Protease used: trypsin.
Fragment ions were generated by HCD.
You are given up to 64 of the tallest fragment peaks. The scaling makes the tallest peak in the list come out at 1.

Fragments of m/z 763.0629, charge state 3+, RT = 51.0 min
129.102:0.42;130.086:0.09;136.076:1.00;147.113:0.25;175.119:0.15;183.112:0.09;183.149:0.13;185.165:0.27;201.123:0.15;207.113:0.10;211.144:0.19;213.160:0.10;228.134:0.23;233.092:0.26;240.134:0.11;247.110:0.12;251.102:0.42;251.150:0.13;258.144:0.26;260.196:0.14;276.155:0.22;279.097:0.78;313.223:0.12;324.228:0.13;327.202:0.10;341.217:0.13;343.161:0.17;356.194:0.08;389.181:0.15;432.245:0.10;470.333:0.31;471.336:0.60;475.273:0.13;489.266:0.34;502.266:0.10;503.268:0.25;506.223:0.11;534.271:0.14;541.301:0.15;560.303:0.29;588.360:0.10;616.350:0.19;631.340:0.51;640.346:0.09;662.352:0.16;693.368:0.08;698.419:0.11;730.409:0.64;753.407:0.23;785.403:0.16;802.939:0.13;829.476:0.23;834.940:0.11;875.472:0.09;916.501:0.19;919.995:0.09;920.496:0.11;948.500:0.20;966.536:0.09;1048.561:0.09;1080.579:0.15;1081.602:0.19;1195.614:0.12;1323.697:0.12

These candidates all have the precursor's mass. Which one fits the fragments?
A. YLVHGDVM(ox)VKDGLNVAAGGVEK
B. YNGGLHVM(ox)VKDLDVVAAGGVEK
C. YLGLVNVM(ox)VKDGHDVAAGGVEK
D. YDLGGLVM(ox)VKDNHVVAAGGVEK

Answer: D

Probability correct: 99%
Peak assignments: 136.076 (imm(Y)) | 279.097 (b2) | 730.409 (y8) | 631.340 (y7) | 129.102 (y1-H2O) | 251.102 (a2) | 489.266 (y5) | 560.303 (y6) | 185.165 (LV-CO internal) | 258.144 (y2-H2O) | 147.113 (y1) | 228.134 (LGG internal) | 753.407 (y15-CH4SO(2+)) | 829.476 (y9) | 276.155 (y2) | 948.500 (y19(2+)) | 916.501 (y19-CH4SO(2+)) | 343.161 (DLGG internal) | 662.352 (y13(2+)) | 785.403 (y15(2+)) | 1080.579 (y11) | 341.217 (LGGL internal) | 802.939 (y16-CH4SO(2+)) | 1323.697 (y13) | 1195.614 (y12) | 247.110 (VM(ox) internal) | 506.223 (b5) | 920.496 (y18(2+) iso1) | 834.940 (y16(2+)) | 213.160 (LV internal) | 327.202 (GGLV internal) | 432.245 (y4) | 966.536 (y10) | 130.086 (y1-NH3) | 919.995 (y18(2+))